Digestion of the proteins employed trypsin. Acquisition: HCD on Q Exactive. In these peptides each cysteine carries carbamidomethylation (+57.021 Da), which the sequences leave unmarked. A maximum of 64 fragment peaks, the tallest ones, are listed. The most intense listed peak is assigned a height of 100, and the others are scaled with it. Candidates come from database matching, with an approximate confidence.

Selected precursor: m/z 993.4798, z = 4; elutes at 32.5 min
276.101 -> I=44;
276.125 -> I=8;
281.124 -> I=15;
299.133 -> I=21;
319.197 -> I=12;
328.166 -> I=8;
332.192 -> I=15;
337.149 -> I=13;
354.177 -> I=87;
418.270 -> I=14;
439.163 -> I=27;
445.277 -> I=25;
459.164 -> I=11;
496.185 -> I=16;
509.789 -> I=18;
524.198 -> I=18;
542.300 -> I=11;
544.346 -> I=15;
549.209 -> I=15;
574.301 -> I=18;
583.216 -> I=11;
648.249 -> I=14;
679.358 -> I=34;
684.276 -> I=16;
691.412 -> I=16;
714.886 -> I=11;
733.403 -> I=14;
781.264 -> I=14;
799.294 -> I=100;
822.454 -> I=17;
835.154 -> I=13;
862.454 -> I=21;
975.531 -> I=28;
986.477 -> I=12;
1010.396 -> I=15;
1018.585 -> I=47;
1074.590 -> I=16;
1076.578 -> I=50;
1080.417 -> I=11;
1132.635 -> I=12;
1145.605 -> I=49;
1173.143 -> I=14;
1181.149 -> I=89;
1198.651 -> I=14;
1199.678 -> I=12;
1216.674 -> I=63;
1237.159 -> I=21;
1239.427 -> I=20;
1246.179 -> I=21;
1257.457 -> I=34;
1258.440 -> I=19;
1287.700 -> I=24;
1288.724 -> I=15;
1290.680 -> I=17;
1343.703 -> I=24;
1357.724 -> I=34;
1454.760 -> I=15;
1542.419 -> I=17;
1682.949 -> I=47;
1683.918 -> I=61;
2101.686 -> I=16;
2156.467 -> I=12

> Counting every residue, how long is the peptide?
Peptide length = 36 residues.

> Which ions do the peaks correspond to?
* 332.192 = y3 +ANK
* 445.277 = y4 +L
* 544.346 = y5 +V
* 691.412 = y6 +F
* 822.454 = y7 +M
* 1018.585 = y9 +PV
* 509.789 = y9^2+
* 1216.674 = y11 +PT
* 1287.700 = y12 +A
* 1682.949 = y16
* 1132.635 = y21^2+
* 1181.149 = y22^2+ +P
* 1357.724 = y25^2+ +PQQ
* 276.101 = b2 +M(ox)Q
* 439.163 = b3 +Y
* 496.185 = b4 +G
* 583.216 = b5 +S
* 684.276 = b6 +T
* 799.294 = b7 +D
* 1010.396 = b9 +PN
* 1257.457 = b11 +SC
* 1198.651 = y11-H2O
* 1239.427 = b11-H2O
* 281.124 = internal PNS-H2O
* 299.133 = internal PNS
* 354.177 = internal PQQ
* 459.164 = internal PNSC
* 542.300 = internal PLMVT
* 679.358 = internal PLMVTH

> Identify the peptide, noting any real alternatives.
M(ox)QYGSTDPNSCPQQPLMVTHPNLAAPTPVMFVLANK
Confidence: almost certain

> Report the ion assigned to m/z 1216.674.
m/z 1216.674 corresponds to y11, i.e. the last 11 residues (PTPVMFVLANK), charge 1+.

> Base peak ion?
Peak at m/z 799.294, assigned b7: the first 7 residues (MQYGSTD), charge 1+.